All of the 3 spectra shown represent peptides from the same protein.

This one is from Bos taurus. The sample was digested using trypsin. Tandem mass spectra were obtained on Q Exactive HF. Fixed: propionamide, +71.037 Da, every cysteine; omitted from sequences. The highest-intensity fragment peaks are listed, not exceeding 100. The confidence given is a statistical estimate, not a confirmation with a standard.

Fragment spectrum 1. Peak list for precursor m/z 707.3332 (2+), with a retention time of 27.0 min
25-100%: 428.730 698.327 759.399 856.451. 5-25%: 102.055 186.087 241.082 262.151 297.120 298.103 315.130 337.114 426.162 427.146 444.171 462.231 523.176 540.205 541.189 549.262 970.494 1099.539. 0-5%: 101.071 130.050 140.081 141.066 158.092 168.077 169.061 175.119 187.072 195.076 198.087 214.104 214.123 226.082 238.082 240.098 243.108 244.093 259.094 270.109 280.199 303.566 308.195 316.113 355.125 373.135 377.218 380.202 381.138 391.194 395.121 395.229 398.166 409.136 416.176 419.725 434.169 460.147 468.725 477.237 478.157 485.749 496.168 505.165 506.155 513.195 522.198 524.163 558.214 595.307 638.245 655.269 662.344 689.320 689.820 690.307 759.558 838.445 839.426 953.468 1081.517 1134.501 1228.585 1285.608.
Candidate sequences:
1. QGEENPPLSAESR (firm)
Peak labels: 856.451 -> y8, 428.730 -> y8(2+), 698.327 -> p-18(2+), 759.399 -> y7, 970.494 -> y9, 262.151 -> y2, 549.262 -> y5, 298.103 -> b3-17, 1099.539 -> y10, 315.130 -> b3, 540.205 -> b5-18, 426.162 -> b4-18, 241.082 -> int EE-18, 186.087 -> b2, 541.189 -> b5-17, 462.231 -> y4, 102.055 -> imm E, 444.171 -> b4, 297.120 -> b3-18, 427.146 -> b4-17, 168.077 -> b2-18, 558.214 -> b5, 244.093 -> int EN, 355.125 -> int EEN-18, 391.194 -> y3, 662.344 -> y6, 101.071 -> a1, 169.061 -> b2-17, 259.094 -> int EE, 226.082 -> int EN-18, 838.445 -> y8-18, 380.202 -> y7(2+), 175.119 -> y1, 308.195 -> int PPL, 1228.585 -> y11, 839.426 -> y8-17, 158.092 -> a2, 1285.608 -> y12, 638.245 -> b6-17, 373.135 -> int EEN, 187.072 -> int GE, 1134.501 -> b11-18, 655.269 -> b6, 953.468 -> y9-17, 595.307 -> int PPLSAE, 1081.517 -> y10-18, 485.749 -> y9(2+), 395.229 -> int PPLS, 477.237 -> y9-17(2+), 419.725 -> y8-18(2+), 416.176 -> a4, 316.113 -> int GEE

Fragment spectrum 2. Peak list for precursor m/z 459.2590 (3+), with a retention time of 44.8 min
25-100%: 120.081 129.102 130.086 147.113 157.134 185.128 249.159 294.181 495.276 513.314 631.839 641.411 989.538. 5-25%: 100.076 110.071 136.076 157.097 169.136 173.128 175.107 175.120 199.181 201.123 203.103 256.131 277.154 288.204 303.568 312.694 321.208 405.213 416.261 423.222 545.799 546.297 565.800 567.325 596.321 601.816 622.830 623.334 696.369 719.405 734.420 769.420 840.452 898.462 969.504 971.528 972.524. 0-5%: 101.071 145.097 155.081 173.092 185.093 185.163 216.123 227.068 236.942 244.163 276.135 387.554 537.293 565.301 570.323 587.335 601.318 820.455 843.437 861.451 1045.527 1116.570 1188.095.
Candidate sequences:
1. IATTPVRVDEFK (firm)
Peak labels: 129.102 -> y1-18, 157.134 -> a2, 185.128 -> b2, 294.181 -> y2, 495.276 -> y8(2+), 120.081 -> imm F, 631.839 -> y11(2+), 147.113 -> y1, 989.538 -> y8, 130.086 -> y1-17, 596.321 -> y10(2+), 623.334 -> y11-17(2+), 175.107 -> int TT-28, 622.830 -> y11-18(2+), 203.103 -> int TT, 696.369 -> int PVRVDE, 546.297 -> y9(2+)+i, 545.799 -> y9(2+), 423.222 -> y3, 567.325 -> int PVRVD, 405.213 -> y3-18, 972.524 -> y8-17, 277.154 -> y2-17, 971.528 -> y8-18, 185.093 -> int TT-18, 145.097 -> int AT-28, 173.092 -> int AT, 155.081 -> int AT-18

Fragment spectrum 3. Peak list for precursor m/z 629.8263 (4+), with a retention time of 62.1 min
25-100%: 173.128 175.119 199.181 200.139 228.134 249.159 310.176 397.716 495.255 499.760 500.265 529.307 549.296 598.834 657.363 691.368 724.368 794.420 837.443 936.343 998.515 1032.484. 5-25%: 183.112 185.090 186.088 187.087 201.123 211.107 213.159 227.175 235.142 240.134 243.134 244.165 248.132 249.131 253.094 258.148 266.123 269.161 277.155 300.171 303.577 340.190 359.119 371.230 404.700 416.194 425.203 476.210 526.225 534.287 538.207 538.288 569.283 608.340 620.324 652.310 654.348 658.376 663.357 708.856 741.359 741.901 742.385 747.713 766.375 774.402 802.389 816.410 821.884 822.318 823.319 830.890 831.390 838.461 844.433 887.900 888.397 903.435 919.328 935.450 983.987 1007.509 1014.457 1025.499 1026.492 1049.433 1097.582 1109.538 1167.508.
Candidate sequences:
1. LYEKLEEETGQVVGFHQPGSIR (firm)
Peak labels: 529.307 -> y5, 549.296 -> y10(2+), 249.159 -> a2, 598.834 -> y11(2+), 998.515 -> y9, 397.716 -> y7(2+), 657.363 -> y6, 691.368 -> y13(2+), 175.119 -> y1, 500.265 -> y9(2+)+i, 499.760 -> y9(2+), 794.420 -> y7, 741.901 -> y14(2+), 654.348 -> y12-17(2+), 1097.582 -> y10, 277.155 -> b2, 935.450 -> y17(2+), 652.310 -> b11-17(2+), 371.230 -> int EKL, 534.287 -> b4

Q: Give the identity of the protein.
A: Dimethylglycine dehydrogenase (DMGDH, F1MDJ6).

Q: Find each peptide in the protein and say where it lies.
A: QGEENPPLSAESR (33-45), LYEKLEEETGQVVGFHQPGSIR (115-136), IATTPVRVDEFK (137-148).

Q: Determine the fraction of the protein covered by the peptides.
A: covered=47; length=899 residues; coverage=5%